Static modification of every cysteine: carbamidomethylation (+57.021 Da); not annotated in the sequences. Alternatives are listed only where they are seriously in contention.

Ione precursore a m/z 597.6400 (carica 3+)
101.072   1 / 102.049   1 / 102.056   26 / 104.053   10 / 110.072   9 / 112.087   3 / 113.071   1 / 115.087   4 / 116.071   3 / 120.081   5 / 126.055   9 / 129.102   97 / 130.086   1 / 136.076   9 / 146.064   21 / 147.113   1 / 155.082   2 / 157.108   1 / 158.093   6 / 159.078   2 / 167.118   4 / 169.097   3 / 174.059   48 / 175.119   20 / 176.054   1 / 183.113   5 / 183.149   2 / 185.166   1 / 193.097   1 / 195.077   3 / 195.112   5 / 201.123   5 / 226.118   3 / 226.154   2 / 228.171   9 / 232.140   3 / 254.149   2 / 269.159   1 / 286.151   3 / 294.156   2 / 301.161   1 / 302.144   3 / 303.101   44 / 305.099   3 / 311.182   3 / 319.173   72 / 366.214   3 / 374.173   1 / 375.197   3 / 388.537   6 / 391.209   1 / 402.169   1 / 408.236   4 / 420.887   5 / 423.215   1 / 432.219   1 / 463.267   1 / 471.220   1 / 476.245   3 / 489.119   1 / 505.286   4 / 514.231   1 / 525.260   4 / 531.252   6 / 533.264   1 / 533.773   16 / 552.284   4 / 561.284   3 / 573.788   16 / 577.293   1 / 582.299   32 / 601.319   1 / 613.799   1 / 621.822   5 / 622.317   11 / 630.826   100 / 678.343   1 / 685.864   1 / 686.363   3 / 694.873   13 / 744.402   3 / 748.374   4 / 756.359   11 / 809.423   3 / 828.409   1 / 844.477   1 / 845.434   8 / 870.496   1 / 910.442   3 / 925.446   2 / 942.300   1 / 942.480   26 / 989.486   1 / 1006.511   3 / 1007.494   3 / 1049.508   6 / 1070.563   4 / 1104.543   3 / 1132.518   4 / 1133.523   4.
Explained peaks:
y1 +R	175.119
y2 +G	232.140
y3 +S	319.173
y7	756.359
y10^2+ +PGR	533.773
y11^2+ +P	582.299
y13^2+ +KP	694.873
y14^2+ +V	744.402
b11^2+	630.826
y1-H2O	157.108
y1-NH3	158.093
y3-H2O	301.161
y3-NH3	302.144
y9-H2O^2+	476.245
y10-NH3	1049.508
y10-NH3^2+	525.260
y11-NH3^2+	573.788
y13-H2O^2+	685.864
y13-NH3^2+	686.363
b4-NH3	514.231
b11-H2O^2+	621.822
b11-NH3^2+	622.317
internal PG	155.082
internal PP-CO	167.118
internal PP	195.112
internal PQ	226.118
internal KP	226.154
internal VK	228.171
internal PGR	311.182
internal PPGR	408.236
internal PPPGR	505.286
immonium Q	101.072
immonium E	102.056
immonium M	104.053
immonium R-NH3	112.087
Candidate peptides:
#1 (+43.01)-MEVKPPPGRPQPDSGR [confident]
PTMs: carbamylation on the N-terminus; Chemical formula: C75H123N25O24S; Intensity explained: 50%; Backbone bonds with an ion: 9 of 15; From protein: Heterogeneous nuclear ribonucleoprotein A3 (HNRNPA3, P51991); Location: 1-16; Organism: Homo sapiens; Measured neutral mass: 1789.898 Da

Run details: Sample source (organism): Homo sapiens. Conditions of this sample: material: peripheral blood mononuclear cells; treatment: inflammatory stimulation plus dexamethasone; extract: nuclear proteins; method: Q Exactive LC-MS/MS. Peptides were produced with trypsin as the protease. Fragmentation was done with HCD.